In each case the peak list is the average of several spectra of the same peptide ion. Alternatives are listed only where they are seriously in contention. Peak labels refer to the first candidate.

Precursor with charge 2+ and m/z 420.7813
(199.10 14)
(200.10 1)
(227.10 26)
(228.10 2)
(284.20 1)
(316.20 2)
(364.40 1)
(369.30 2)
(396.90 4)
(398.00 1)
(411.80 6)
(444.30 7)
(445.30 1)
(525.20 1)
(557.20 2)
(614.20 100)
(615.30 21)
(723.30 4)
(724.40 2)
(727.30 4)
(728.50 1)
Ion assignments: {"y4+": 444.30, "y5+": 557.20, "y6+": 614.20, "y7+": 727.30, "b2+": 227.10, "b4+": 396.90, "b5+": 525.20, "b7+": 723.30, "a2+": 199.10, "precursor-H2O++": 411.80, "b4+ isotope": 398.00, "y4+ isotope": 445.30, "y6+ isotope": 615.30, "b7+ isotope": 724.40}
Peptide matches:
#1 ILGLKPTV (confidence 99%)
Modified residues: none; Matched intensity: 95%; Bond coverage: 6 of 7; Source protein: DNA-directed RNA polymerase subunit beta' (rpoC, P0A8T7); Location: 611-618

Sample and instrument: Taxonomy: Escherichia coli. Note that fragmentation was by CID. Fragment tolerance: 0.5 m/z.